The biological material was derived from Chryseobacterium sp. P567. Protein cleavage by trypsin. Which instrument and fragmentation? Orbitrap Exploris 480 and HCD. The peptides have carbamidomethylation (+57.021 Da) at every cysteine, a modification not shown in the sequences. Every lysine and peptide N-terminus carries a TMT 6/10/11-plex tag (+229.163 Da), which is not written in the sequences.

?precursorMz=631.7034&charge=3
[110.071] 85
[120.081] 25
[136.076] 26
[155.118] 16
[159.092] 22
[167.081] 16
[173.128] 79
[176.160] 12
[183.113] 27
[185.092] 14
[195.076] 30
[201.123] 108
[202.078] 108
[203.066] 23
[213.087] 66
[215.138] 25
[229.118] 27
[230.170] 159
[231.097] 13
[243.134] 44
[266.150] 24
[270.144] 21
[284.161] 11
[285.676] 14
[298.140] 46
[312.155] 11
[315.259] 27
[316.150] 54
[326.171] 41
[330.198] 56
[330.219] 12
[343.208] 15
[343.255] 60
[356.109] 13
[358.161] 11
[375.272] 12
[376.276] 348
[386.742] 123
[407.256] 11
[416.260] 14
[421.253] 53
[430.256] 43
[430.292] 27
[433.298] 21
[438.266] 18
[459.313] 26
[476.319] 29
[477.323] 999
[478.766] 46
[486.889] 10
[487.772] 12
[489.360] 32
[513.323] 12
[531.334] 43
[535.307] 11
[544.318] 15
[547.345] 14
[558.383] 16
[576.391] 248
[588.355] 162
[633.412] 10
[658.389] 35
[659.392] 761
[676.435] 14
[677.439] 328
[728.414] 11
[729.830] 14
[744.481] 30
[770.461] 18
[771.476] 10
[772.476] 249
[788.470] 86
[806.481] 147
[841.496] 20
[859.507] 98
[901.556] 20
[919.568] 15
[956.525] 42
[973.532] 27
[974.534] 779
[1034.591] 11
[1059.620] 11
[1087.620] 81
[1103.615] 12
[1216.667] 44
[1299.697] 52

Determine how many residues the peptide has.
Peptide length = 14 residues.

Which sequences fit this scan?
{"ISTGALSDLETVTK": 0.99}

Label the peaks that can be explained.
477.323 is y2; 974.534 is b8; 659.392 is b5; 376.276 is y1; 677.439 is y4; 772.476 is b6; 576.391 is y3; 588.355 is b4; 230.170 is whole tag; 806.481 is y5; 201.123 is internal LS; 859.507 is b7; 788.470 is y5-H2O; 1087.620 is b9; 173.128 is internal LS-CO; 213.087 is internal ET-H2O; 343.255 is b1; 316.150 is internal LSD; 1299.697 is b11-H2O; 298.140 is internal LSD-H2O; 1216.667 is b10; 243.134 is internal LE; 531.334 is b3; 956.525 is b8-H2O; 744.481 is a6; 183.113 is internal LS-H2O; 315.259 is a1; 229.118 is internal DL; 459.313 is y2-H2O; 215.138 is internal LE-CO; 203.066 is internal SD; 901.556 is y6-H2O; 841.496 is b7-H2O; 558.383 is y3-H2O; 919.568 is y6; 231.097 is internal ET; 513.323 is b3-H2O; 330.219 is y4-H2O(2+); 1103.615 is y8-H2O; 1034.591 is y7; 358.161 is internal DLE; 1059.620 is a9

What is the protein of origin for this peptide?
ATP-dependent zinc metalloprotease FtsH (hflB, A0A1Z3W6U3, Chryseobacterium indologenes), residues 519 to 532.

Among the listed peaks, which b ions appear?
b1, b3, b4, b5, b6, b7, b8, b9 and b10.